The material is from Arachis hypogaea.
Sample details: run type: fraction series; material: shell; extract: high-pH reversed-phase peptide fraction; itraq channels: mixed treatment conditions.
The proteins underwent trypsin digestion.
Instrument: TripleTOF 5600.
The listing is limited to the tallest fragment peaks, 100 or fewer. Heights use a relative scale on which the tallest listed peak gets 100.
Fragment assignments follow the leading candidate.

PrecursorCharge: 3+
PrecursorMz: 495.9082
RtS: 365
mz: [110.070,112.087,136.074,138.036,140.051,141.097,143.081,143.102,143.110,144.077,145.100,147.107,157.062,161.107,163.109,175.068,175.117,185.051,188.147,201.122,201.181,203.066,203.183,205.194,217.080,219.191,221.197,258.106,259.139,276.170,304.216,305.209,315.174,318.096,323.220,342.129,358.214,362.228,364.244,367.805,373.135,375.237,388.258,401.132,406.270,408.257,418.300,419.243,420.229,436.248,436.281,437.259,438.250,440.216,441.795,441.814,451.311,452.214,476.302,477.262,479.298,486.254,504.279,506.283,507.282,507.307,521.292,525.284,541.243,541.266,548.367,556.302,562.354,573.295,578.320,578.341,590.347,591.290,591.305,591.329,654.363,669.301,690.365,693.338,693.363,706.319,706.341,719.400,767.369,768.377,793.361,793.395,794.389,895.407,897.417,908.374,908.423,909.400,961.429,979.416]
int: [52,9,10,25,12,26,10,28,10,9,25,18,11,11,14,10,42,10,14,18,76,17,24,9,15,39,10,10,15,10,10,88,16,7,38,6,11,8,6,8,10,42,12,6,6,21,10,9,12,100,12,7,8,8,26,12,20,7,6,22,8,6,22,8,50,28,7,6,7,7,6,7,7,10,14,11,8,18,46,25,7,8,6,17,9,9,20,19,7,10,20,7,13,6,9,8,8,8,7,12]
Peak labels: 112.087 imm(R-NH3), 175.117 y1, 258.106 AAD internal, 259.139 y2-NH3, 276.170 y2, 305.209 cleaved tag, 358.214 y3-NH3, 375.237 y3, 408.257 a1, 436.248 b1, 479.298 a2, 486.254 y4-H2O, 504.279 y4, 507.282 b2, 573.295 y5-H2O, 578.320 b3, 591.305 y5, 693.363 b4, 706.341 y6, 793.361 y7, 895.407 b6, 908.374 y8, 961.429 y9-H2O, 979.416 y9
Candidate: (itraq8)-MAADSDSEVTR (99%)
Modifications: an iTRAQ 8-plex tag on the N-terminus
Monoisotopic mass: 1484.7084 Da
Error: -3.8 ppm
Backbone bonds with an ion: 10 of 10
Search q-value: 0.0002
Measured neutral mass: 1484.703 Da
Order not shown by the fragments: none